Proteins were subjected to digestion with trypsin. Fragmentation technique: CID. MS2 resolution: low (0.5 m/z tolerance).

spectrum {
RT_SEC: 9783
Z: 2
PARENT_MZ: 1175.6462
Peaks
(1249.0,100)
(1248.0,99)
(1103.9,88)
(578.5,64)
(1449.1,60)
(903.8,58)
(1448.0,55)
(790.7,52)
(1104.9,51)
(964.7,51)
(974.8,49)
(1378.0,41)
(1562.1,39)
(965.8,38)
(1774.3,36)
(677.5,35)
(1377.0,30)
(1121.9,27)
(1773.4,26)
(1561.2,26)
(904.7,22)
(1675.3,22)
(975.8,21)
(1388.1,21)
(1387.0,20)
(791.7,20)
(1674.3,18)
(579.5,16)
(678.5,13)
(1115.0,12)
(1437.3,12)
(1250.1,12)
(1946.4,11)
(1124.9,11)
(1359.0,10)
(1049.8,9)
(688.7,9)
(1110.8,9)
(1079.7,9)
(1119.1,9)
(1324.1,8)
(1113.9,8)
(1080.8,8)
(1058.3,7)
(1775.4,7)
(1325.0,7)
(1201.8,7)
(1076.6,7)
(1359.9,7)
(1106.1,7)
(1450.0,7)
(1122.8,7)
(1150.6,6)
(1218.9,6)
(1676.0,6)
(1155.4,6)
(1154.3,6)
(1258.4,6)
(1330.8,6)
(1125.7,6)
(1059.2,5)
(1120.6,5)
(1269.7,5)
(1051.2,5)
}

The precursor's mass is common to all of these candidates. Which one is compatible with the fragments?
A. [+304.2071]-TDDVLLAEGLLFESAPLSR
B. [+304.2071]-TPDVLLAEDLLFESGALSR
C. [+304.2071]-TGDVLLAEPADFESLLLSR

C fits best.

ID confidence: confident, 99%
Ions assigned:
1248.0 y(11)
1103.9 b(8)
578.5 b(3)
1449.1 y(13) iso1
903.8 b(6)
1448.0 y(13)
790.7 b(5)
1104.9 b(8) iso1
964.7 y(8)
974.8 b(7)
965.8 y(8) iso1
677.5 b(4)
1377.0 y(12)
1773.4 y(16)
1561.2 y(14)
904.7 b(6) iso1
1675.3 y(15) iso1
975.8 b(7) iso1
1388.1 b(11) iso1
1387.0 b(11)
791.7 b(5) iso1
1674.3 y(15)
579.5 b(3) iso1
678.5 b(4) iso1
1359.0 a(11) or y(12)-H2O
688.7 y(6)
1079.7 y(9)